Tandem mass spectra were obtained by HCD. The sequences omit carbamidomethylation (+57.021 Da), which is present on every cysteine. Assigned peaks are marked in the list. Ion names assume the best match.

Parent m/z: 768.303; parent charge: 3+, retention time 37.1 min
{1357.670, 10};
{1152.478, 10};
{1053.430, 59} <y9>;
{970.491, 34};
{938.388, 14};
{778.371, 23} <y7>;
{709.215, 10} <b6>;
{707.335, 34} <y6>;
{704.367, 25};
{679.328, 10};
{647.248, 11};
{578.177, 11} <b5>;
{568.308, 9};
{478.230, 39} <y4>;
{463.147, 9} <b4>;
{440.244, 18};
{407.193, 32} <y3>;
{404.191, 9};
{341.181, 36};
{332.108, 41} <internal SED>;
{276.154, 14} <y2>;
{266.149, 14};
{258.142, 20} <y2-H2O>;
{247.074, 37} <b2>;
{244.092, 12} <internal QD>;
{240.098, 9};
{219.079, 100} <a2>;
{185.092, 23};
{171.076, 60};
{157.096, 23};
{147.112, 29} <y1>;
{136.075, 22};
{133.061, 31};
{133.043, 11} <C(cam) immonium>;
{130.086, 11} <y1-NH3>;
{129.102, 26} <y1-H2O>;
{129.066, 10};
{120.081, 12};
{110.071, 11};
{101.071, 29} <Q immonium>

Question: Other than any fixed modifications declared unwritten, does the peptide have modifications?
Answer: None.

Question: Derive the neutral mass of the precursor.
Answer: Subtract 1.00728 from the m/z and multiply the result by 3: 2301.887 Da.

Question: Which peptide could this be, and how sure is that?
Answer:
1) DMSEDMQQDAVDCATQAMEK	0.99